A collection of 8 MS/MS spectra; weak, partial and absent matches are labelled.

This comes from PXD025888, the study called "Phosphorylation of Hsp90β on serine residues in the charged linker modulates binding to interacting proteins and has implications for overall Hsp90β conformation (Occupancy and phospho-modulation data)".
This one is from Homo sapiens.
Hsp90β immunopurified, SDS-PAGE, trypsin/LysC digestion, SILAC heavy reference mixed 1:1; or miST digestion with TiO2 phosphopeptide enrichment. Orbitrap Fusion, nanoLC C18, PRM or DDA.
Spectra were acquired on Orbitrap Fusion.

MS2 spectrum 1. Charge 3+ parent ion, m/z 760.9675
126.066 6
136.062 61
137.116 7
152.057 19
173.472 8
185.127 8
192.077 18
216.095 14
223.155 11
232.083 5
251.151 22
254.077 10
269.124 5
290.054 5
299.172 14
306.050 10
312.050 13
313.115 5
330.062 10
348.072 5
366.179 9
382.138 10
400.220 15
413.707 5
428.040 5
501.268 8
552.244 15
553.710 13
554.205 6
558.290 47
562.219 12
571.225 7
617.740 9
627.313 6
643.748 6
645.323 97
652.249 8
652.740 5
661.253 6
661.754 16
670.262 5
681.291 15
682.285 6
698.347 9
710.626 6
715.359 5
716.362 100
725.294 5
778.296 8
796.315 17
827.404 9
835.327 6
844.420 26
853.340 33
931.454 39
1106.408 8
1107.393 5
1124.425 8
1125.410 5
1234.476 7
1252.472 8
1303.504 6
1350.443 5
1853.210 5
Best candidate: HLDGEEDGSS(ph)DQSQASGTTGGR(+10)
Assignment confidence: low
Close rivals: HLDGEEDGS(ph)SDQSQASGTTGGR(+10) - low
The doubt is over which residue is modified.
Peak labels (first sequence):
  185.13 y1
  299.17 y3
  400.22 y4
  501.27 y5
  558.29 y6
  645.32 y7
  716.36 y8
  844.42 y9
  931.45 y10
  251.15 b2
  366.18 b3
  552.24 b5
  681.29 b6
  796.32 b7
  853.34 b8
  627.31 y7-18
  698.35 y8-18
  413.71 y9-18^2+
  835.33 b8-18
  1124.43 b11-98
  1252.47 b12-98
  670.26 b13-98^2+
  223.16 a2
  216.10 internal QS
  682.29 b6 M+1
  1125.41 b11-98 M+1

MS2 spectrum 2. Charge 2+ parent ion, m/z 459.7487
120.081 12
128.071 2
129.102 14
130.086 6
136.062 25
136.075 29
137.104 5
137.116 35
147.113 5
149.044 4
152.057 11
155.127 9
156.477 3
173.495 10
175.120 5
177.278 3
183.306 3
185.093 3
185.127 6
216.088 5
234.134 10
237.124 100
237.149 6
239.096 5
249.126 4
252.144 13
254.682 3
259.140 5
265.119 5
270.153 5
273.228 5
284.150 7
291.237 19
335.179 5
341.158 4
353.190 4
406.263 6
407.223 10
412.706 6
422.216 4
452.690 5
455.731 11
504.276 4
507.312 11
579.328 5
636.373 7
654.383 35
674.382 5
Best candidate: TYFTDK(+8)K(+8)
Assignment confidence: very high
Peak labels:
  155.13 y1
  291.24 y2
  406.26 y3
  507.31 y4
  654.38 y5
  265.12 b2
  137.12 y1-18
  273.23 y2-18
  636.37 y5-18
  237.12 a2
  249.13 internal FT
  252.14 internal DK(+8)
  335.18 internal TDK(+8)-18
  353.19 internal TDK(+8)
  120.08 Imm-F
  136.08 Imm-Y

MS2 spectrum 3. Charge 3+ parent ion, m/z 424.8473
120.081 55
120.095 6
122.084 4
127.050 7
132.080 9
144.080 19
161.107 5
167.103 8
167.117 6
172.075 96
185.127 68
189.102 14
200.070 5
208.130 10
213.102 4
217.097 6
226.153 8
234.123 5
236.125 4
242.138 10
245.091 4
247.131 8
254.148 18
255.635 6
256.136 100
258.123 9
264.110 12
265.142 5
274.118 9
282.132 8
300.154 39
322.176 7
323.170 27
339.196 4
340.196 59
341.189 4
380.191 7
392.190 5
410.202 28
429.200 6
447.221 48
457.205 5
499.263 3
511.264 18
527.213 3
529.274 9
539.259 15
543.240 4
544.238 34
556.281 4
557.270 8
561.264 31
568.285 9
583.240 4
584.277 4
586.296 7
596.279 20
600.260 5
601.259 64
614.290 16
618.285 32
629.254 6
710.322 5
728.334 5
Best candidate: R(+10)SSS(ph)FGNFDR(+10)
Assignment confidence: low
Close rivals: R(+10)SS(ph)SFGNFDR(+10) - low
The doubt is over which residue is modified.
Peak labels (first sequence):
  185.13 y1
  300.15 y2
  447.22 y3
  561.26 y4
  618.29 y5
  254.15 b2
  167.12 y1-18
  544.24 y4-17
  601.26 y5-17
  323.17 b3-18
  410.20 b4-98
  557.27 b5-98
  614.29 b6-98
  728.33 b7-98
  226.15 a2
  392.19 p-98^3+
  172.08 internal GN
  120.08 Imm-F

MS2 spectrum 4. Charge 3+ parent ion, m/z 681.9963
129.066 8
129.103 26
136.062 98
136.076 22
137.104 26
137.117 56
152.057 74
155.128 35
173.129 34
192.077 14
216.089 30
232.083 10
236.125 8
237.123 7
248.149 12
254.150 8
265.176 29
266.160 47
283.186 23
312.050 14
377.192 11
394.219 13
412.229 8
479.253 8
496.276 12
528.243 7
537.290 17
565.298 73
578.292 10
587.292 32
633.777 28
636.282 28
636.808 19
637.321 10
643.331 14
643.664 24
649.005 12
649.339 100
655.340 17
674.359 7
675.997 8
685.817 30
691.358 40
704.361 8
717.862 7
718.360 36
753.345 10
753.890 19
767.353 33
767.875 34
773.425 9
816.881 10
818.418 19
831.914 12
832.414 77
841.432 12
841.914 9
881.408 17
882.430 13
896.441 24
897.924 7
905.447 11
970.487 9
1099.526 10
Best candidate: SR(+10)IES(ph)PER(+10)TDVYVEQK(+8)
Assignment confidence: very high
Peak labels:
  155.13 y1
  283.19 y2
  412.23 y3
  674.36 y5
  773.43 y6
  691.36 y11^2+
  254.15 b2
  496.28 b4
  528.24 b8^2+
  636.28 b10^2+
  685.82 b11^2+
  767.35 b12^2+
  816.88 b13^2+
  881.41 b14^2+
  137.12 y1-18
  265.18 y2-18
  266.16 y2-17
  394.22 y3-18
  237.12 b2-17
  479.25 b4-17
  565.30 b5-98
  587.29 b10-98^2+
  718.36 b12-98^2+
  832.41 b14-98^2+
  896.44 b15-98^2+
  649.34 p-98^3+
  676.00 p-18^3+
  136.08 Imm-Y

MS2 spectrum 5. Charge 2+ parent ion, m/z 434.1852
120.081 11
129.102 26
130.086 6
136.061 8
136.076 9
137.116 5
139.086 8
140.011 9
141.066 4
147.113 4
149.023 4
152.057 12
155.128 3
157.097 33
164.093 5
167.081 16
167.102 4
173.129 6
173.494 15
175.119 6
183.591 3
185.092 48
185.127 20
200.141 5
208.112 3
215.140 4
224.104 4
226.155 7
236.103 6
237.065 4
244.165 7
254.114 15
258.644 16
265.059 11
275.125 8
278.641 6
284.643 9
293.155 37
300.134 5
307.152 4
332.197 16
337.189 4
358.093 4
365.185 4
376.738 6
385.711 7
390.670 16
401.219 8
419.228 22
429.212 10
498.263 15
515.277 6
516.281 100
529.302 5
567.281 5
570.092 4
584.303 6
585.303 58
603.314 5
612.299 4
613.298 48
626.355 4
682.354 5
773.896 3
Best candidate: SPS(ph)PSFR(+10)
Assignment confidence: high
Peak labels:
  185.13 y1
  332.20 y2
  419.23 y3
  516.28 y4
  258.64 y4^2+
  390.67 y6^2+
  185.09 b2
  401.22 y3-18
  498.26 y4-18
  585.30 y5-98
  293.16 y5-98^2+
  682.35 y6-98
  167.08 b2-18
  254.11 b3-98
  157.10 a2
  237.07 internal PS(ph)-28
  265.06 internal PS(ph)
  120.08 Imm-F

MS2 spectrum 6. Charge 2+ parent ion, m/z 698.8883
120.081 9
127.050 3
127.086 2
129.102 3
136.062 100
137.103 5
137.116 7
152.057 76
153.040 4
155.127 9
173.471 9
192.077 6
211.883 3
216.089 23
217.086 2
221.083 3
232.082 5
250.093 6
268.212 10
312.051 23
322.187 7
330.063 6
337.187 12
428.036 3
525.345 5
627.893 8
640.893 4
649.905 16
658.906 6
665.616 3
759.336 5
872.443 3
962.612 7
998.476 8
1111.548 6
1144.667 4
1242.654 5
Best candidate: unassigned

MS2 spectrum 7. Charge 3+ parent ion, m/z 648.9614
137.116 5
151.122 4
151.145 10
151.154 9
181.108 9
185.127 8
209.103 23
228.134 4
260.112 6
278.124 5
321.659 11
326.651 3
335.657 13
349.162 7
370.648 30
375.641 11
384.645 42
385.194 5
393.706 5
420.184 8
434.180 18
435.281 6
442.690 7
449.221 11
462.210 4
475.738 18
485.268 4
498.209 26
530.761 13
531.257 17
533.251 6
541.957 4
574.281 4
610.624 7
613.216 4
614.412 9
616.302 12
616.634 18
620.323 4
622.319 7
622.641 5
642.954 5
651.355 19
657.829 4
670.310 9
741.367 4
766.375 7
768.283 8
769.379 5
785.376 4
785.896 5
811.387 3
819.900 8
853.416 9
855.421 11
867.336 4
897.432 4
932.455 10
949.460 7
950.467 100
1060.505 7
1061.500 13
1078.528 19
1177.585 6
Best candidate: HAS(ph)APSHVQPSDSEK(+8)NR(+10)
Assignment confidence: high
Peak labels:
  185.13 y1
  435.28 y3
  651.36 y5
  766.38 y6
  853.42 y7
  950.47 y8
  475.74 y8^2+
  1078.53 y9
  1177.59 y10
  657.83 y11^2+
  209.10 b2
  768.28 b7
  384.65 b7^2+
  434.18 b8^2+
  498.21 b9^2+
  932.46 y8-18
  1060.51 y9-18
  1061.50 y9-17
  530.76 y9-18^2+
  531.26 y9-17^2+
  741.37 y13-17^2+
  819.90 y15-98^2+
  855.42 y16-98^2+
  278.12 b3-98
  349.16 b4-98
  533.25 b6-98
  613.22 b6-18
  670.31 b7-98
  335.66 b7-98^2+
  375.64 b7-18^2+
  769.38 b8-98
  385.19 b8-98^2+
  897.43 b9-98
  449.22 b9-98^2+
  181.11 a2
  616.30 p-98^3+
  642.95 p-18^3+
  228.13 internal VQ
  616.63 p-98^3+ M+1

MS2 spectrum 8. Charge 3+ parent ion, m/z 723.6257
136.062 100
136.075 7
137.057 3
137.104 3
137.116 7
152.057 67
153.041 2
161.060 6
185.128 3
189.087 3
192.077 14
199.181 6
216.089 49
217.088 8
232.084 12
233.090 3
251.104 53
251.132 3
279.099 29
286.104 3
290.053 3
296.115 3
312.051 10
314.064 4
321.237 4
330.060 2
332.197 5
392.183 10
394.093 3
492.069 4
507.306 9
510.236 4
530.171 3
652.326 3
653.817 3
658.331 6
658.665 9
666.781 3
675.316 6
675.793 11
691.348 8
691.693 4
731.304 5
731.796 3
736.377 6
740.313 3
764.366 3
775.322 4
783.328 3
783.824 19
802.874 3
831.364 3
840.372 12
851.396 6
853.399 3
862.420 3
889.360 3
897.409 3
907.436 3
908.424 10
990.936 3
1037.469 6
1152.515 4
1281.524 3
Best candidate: DYLLSES(ph)EDEGDNDGER(+10)K(+8)
Assignment confidence: high
Close rivals: DYLLS(ph)ESEDEGDNDGER(+10)K(+8) - very low
The doubt is over which residue is modified.
Peak labels (first sequence):
  321.24 y2
  507.31 y4
  736.38 y6
  851.40 y7
  908.42 y8
  1037.47 y9
  1152.52 y10
  1281.52 y11
  889.36 y15^2+
  279.10 b2
  392.18 b3
  137.12 y1-18
  510.24 y9-18^2+
  675.79 y12-98^2+
  740.31 y13-98^2+
  783.82 y14-98^2+
  840.37 y15-98^2+
  251.10 a2
  136.08 Imm-Y